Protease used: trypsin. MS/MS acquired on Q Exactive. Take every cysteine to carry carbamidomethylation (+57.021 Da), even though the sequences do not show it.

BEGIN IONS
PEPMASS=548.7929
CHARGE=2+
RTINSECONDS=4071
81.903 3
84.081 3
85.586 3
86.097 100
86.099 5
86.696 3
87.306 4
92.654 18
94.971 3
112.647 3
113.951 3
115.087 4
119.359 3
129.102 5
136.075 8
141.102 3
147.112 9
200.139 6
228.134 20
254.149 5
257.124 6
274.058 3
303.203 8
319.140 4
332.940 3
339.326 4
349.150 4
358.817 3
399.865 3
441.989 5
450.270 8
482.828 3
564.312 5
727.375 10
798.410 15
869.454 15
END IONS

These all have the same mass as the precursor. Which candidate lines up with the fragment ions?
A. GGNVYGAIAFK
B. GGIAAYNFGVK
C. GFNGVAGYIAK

Option B: GGIAAYNFGVK.

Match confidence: 99%
Ions assigned: imm. K-NH3 at 84.081, imm. L/I at 86.097, y(1)-H2O at 129.102, imm. Y at 136.075, y(1) at 147.112, a(3) at 200.139, b(3) at 228.134, y(3) at 303.203, NFG internal at 319.140, AYN internal at 349.150, y(4) at 450.270, y(5) at 564.312, y(6) at 727.375, y(7) at 798.410, y(8) at 869.454